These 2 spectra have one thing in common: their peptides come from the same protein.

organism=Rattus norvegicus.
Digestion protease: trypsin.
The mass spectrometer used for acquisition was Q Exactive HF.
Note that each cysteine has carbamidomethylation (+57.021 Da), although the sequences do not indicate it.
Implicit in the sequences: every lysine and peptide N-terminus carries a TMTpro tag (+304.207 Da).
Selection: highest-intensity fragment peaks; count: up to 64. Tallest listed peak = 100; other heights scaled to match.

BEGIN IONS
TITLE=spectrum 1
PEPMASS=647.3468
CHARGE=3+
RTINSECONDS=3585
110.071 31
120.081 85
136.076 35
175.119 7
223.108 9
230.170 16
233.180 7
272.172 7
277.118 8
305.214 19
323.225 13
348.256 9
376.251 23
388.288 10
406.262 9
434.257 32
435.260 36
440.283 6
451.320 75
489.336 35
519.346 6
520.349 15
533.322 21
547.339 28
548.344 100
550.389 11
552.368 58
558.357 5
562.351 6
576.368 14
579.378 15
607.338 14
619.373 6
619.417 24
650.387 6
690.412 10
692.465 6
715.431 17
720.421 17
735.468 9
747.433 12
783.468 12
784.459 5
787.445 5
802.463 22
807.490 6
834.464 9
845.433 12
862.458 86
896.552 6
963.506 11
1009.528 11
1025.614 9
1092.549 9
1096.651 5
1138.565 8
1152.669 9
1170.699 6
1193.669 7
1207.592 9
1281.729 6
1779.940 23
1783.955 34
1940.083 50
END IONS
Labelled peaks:
862.458 → b6
120.081 → imm. F
451.320 → y1
552.368 → y2
489.336 → b2
136.076 → imm. Y
376.251 → b1
802.463 → y4
305.214 → tag ion
715.431 → y3
576.368 → b3
845.433 → b6-NH3
747.433 → b5
1009.528 → b7
690.412 → b4
1207.592 → b9-H2O
348.256 → a1
834.464 → a6
1138.565 → b8
277.118 → FE internal
784.459 → y4-H2O
558.357 → b3-H2O
Sequences that fit:
1. AISNGDFESYTK - secure

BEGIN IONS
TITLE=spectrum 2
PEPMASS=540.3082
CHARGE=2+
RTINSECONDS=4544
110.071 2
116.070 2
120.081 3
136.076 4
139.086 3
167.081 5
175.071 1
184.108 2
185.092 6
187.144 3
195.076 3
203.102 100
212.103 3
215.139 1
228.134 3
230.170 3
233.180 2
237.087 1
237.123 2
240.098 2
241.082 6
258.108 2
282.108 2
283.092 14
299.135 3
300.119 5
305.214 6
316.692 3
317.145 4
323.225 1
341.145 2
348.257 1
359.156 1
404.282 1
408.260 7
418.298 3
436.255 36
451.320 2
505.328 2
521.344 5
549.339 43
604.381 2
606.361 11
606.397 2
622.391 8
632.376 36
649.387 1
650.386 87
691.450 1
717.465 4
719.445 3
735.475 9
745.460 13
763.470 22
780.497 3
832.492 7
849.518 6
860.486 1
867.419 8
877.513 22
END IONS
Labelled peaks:
203.102 → y2
650.386 → b3
549.339 → b2
436.255 → b1
632.376 → b3-H2O
763.470 → b4
877.513 → b5
745.460 → b4-H2O
735.475 → a4
622.391 → a3
408.260 → a1
305.214 → tag ion
185.092 → y2-H2O
849.518 → a5
300.119 → y3-NH3
521.344 → a2
317.145 → y3
299.135 → y3-H2O
212.103 → NP internal
228.134 → IN internal
187.144 → LT-CO internal
184.108 → NP-CO internal
860.486 → b5-NH3
215.139 → LT internal
Sequences that fit:
1. MLTINPS - probable

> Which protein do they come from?
Calcium/calmodulin-dependent protein kinase type II subunit alpha (Camk2a, P11275).

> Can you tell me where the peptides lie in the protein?
MLTINPS (251-257), AISNGDFESYTK (360-371).

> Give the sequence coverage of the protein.
19 of 478 residues; coverage 4%.